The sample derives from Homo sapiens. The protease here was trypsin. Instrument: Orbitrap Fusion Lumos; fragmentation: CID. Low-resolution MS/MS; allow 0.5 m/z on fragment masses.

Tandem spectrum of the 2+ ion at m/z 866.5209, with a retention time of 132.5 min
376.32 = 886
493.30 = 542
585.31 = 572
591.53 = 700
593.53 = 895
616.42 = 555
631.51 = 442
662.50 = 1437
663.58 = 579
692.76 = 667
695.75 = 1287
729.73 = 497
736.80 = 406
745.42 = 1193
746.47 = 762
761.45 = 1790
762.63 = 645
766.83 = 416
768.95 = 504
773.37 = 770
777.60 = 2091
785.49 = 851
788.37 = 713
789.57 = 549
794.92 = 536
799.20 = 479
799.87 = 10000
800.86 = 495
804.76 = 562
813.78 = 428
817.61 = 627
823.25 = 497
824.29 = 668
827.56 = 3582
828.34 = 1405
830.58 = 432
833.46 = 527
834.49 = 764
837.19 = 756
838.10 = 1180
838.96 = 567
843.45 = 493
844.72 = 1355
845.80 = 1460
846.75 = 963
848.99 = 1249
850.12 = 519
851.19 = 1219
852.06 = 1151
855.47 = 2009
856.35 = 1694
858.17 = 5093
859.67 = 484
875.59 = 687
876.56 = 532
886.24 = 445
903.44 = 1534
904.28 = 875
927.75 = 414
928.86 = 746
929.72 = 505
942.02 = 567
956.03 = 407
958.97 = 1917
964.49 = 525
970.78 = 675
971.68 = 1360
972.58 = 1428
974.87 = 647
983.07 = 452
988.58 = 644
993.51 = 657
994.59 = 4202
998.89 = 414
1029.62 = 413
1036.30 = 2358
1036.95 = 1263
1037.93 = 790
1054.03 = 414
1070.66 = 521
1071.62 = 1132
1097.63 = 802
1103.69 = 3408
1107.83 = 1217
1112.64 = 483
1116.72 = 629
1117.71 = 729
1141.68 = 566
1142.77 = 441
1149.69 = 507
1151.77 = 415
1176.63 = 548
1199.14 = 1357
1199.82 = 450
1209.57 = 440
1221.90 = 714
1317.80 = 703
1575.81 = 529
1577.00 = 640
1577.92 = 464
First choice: (tmt)-WTVELIVANTK(tmt) (prob. 0.90)
Mods: a TMT 6/10/11-plex tag on the N-terminus and a TMT 6/10/11-plex tag on K11
Elemental formula: C75[13C]8H136N16[15N]2O21
Monoisotopic mass: 1731.0337 Da
Matched intensity: 11%
Bonds covered: 6 of 10
Taxon: Homo sapiens
Stretches of unproven order: W1-V3, N9-T10
Explained peaks:
761.45	y5
662.50	y4
971.68	b6
745.42	b4
376.32	y1
591.53	y3
762.63	y5 13C
1116.72	y8
663.58	y4 13C
1141.68	b8
616.42	b3
1070.66	b7
1142.77	b8 13C